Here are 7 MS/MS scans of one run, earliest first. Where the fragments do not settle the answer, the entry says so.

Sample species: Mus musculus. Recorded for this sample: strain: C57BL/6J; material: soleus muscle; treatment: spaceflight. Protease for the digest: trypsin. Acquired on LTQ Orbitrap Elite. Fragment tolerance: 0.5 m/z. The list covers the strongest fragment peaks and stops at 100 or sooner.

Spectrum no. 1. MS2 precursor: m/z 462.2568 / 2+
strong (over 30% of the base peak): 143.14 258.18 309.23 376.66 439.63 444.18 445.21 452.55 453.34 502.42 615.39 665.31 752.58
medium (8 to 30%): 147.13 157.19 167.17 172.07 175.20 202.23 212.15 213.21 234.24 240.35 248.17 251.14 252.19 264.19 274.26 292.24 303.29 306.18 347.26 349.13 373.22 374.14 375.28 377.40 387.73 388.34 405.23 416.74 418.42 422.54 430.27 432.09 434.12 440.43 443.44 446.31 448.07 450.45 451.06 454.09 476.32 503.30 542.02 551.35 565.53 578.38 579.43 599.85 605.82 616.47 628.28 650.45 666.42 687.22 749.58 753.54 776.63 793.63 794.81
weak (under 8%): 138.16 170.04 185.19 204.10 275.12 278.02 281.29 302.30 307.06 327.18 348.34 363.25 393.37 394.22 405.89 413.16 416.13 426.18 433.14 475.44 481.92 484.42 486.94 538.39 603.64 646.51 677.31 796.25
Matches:
#1 (+57.02)-GGHLEVVR (0.70)
#2 another sequence or form (0.30)
Labelled peaks:
- y1, 175.20
- y2, 274.26
- y3, 373.22
- y4, 502.42
- y5, 615.39
- y6, 752.58
- b3, 309.23
- b5, 551.35
- b6, 650.45
- b7, 749.58
- y1-H2O, 157.19
- y4-H2O, 484.42
- a3, 281.29
- y4 isotope, 503.30
- y5 isotope, 616.47
- y6 isotope, 753.54

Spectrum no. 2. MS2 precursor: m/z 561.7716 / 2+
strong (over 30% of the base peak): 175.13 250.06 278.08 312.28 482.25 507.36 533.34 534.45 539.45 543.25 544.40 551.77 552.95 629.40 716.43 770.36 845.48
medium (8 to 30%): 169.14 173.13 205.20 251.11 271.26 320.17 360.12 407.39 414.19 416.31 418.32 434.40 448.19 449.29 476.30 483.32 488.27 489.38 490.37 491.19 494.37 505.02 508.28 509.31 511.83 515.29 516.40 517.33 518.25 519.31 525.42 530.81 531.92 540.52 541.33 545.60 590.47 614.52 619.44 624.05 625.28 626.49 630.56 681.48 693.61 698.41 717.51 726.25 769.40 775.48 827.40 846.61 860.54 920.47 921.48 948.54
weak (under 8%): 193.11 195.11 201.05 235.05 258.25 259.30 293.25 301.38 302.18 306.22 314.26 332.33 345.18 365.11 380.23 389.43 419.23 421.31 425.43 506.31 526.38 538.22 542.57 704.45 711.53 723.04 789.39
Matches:
#1 (+57.02)-GYESFGIHR (0.50)
#2 another sequence or form (0.50)
Labelled peaks:
- y1, 175.13
- y2, 312.28
- y3, 425.43
- y4, 482.25
- y5, 629.40
- y6, 716.43
- y7, 845.48
- y8++, 505.02
- b2, 278.08
- b8, 948.54
- b4-H2O, 476.30
- a2, 250.06
- b6 or y6-H2O, 698.41
- precursor-H2O++, 552.95
- y4 isotope, 483.32
- y5 isotope, 630.56
- y6 isotope, 717.51
- y7 isotope, 846.61

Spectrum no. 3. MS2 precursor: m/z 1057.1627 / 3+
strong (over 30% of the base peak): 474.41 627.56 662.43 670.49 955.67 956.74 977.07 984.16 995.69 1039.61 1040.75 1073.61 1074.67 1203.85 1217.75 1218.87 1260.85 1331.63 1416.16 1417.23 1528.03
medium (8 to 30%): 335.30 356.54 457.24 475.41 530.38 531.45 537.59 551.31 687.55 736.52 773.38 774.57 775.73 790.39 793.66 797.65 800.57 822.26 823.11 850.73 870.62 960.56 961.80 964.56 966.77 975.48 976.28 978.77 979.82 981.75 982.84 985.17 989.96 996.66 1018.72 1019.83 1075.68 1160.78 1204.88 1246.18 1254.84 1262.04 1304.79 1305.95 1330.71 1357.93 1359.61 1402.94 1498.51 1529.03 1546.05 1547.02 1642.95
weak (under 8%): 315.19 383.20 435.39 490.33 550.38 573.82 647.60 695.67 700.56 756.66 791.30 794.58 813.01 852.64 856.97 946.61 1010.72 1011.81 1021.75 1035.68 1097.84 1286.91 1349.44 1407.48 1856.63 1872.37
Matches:
#1 GGAGPP(+15.99)GPEGGKGPAGP(+15.99)PGPP(+15.99)GASGSP(+15.99)GLQGMP(+15.99)GER (0.40)
#2 GGAGP(+15.99)PGPEGGKGPAGPP(+15.99)GPP(+15.99)GASGSP(+15.99)GLQGMP(+15.99)GER (0.30)
#3 another sequence or form (0.30)
Labelled peaks for the first candidate:
- y4, 474.41
- y6, 662.43
- y7, 790.39
- y9, 960.56
- y10, 1073.61
- y10++, 537.59
- y12, 1217.75
- y13, 1304.79
- y16, 1546.05
- y17, 1642.95
- y17++, 822.26
- y20++, 955.67
- y21++, 984.16
- y22++, 1019.83
- y29++, 1330.71
- y30++, 1359.61
- y33+++, 995.69
- b9, 736.52
- b10, 793.66
- b12, 978.77
- b13, 1035.68
- b15, 1203.85
- b16, 1260.85
- b17++, 687.55
- b19, 1528.03
- b30++, 1254.84
- b35++, 1498.51
- y13-H2O, 1286.91
- y20-H2O++, 946.61
- y22-H2O++, 1010.72
- b6-H2O, 435.39
- b13-NH3, 1018.72
- y7-NH3 or y16++, 773.38
- y18++ or b11, 850.73
- y11 or y25++, 1160.78
- y4 isotope, 475.41
- y7 isotope, 791.30
- b10 isotope, 794.58
- b12 isotope, 979.82
- y10 isotope, 1074.67
- b15 isotope, 1204.88
- b16 isotope, 1262.04
- y13 isotope, 1305.95
- b19 isotope, 1529.03
- y16 isotope, 1547.02

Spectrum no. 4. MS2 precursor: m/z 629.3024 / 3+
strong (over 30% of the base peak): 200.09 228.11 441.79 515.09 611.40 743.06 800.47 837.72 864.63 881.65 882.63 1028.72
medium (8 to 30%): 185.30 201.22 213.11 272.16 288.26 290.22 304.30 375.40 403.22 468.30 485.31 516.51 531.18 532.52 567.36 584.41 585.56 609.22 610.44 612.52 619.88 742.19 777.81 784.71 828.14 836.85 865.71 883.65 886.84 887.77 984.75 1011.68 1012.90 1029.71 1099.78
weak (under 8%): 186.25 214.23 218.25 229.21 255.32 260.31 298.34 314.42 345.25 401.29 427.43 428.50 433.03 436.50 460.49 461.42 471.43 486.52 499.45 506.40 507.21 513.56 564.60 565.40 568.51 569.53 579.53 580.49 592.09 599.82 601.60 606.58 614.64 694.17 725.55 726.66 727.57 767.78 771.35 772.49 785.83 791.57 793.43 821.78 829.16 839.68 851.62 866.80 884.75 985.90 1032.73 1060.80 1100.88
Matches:
#1 (+43.01)-IMDPNIVGNEHYDVAR (0.80)
#2 another sequence or form (0.20)
Labelled peaks:
- y3, 345.25
- y9++, 531.18
- b2, 288.26
- b3, 403.22
- b13++, 771.35
- y2-H2O, 228.11
- y13++ or y6-H2O, 742.19

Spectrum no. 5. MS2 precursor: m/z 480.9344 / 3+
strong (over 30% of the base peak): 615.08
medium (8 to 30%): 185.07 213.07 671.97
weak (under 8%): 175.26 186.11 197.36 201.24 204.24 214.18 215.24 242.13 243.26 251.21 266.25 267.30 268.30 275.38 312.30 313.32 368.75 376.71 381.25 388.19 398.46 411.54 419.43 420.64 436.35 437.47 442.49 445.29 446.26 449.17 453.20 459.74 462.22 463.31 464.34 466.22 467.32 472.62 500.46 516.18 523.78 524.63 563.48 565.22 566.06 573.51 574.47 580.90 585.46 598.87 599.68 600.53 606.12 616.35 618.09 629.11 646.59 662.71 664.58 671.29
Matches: not identified

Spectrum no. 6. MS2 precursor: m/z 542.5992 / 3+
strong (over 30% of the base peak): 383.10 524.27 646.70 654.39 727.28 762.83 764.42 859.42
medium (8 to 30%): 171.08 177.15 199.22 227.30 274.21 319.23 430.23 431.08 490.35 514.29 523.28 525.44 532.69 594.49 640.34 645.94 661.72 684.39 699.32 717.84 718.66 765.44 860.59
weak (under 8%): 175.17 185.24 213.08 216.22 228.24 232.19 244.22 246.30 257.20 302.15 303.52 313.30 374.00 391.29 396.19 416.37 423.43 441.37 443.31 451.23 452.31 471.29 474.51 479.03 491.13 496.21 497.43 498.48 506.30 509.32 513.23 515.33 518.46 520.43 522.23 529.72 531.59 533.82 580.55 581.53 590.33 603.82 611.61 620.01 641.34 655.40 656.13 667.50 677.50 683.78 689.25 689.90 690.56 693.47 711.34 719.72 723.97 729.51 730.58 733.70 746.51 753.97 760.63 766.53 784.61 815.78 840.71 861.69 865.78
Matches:
#1 (+57.02)-FNPETDFLTGKDGK (0.35)
#2 another sequence or form (0.65)
Labelled peaks:
- b3, 416.37
- y4-NH3, 430.23
- a1, 177.15
- y3 or b2, 319.23
- y12++ or b11++, 654.39

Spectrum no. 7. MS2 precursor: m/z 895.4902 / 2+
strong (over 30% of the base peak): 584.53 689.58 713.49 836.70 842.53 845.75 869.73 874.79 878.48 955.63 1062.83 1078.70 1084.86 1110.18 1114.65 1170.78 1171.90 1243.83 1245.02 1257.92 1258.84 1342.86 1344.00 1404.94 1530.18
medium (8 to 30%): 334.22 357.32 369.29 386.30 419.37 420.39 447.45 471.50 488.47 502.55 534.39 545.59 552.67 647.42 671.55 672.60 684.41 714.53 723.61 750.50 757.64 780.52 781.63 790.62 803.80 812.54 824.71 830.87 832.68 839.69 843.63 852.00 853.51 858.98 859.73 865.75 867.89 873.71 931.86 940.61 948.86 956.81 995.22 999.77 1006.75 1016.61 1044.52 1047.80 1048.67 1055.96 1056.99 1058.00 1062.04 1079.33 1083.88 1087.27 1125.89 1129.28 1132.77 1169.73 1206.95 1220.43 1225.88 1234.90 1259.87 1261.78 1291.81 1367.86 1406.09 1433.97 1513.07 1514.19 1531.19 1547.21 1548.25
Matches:
#1 K(+43.01)TLFSSQIEELNLPK (0.60)
#2 (+43.01)-KTLFSSQIEELNLPK (0.20)
#3 another sequence or form (0.20)
Labelled peaks for the first candidate:
- y3, 357.32
- y4, 471.50
- y5, 584.53
- y6, 713.49
- y7, 842.53
- y8, 955.63
- y9, 1083.88
- y10, 1170.78
- y11, 1257.92
- y12, 1404.94
- b3, 386.30
- b12, 1433.97
- b3-NH3, 369.29
- b6-H2O, 689.58
- y6 isotope, 714.53
- y7 isotope, 843.63
- y8 isotope, 956.81
- y10 isotope, 1171.90
- y11 isotope, 1258.84
- y12 isotope, 1406.09